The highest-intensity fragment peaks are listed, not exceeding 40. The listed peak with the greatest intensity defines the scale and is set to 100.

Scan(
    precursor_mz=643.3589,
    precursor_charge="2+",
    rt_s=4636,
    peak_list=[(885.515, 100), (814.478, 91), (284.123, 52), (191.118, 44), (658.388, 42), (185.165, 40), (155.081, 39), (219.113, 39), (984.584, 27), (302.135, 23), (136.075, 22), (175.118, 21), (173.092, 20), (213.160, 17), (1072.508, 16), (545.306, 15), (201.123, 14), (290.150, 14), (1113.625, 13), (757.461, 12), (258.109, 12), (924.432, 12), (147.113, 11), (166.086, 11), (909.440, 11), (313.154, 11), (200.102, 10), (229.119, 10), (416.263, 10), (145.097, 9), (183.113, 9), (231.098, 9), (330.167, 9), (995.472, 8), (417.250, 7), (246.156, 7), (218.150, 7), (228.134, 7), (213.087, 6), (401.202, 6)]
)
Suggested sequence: ATEVAGVIEQIR
Probability: 0.99
Mods: none | Explained intensity: 72% | Bonds covered: 9 of 11 | Protein match: Histone-like nucleoid-structuring protein H-NS (Rmet_5562, Q1LBQ5) | Observed mass: 1284.703 Da
Fragment ions:
145.097: a2
155.081: b2-H2O
173.092: b2
175.118: y1
185.165: int VI-CO
201.123: int EV-CO
213.087: int TE-H2O
213.160: int VI
228.134: int VAG
229.119: int EV
231.098: int TE
258.109: int EQ
284.123: b3-H2O
302.135: b3
330.167: int TEV
401.202: b4
416.263: y3
545.306: y4
658.388: y5
757.461: y6
814.478: y7
885.515: y8
984.584: y9
1113.625: y10

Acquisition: In terms of species, the sample is from Cupriavidus metallidurans CH34. Recorded for this sample: medium: Tris-buffered mineral salt medium with sodium gluconate. Proteins were subjected to digestion with trypsin. Instrument = Orbitrap Exploris 480; fragmentation = HCD.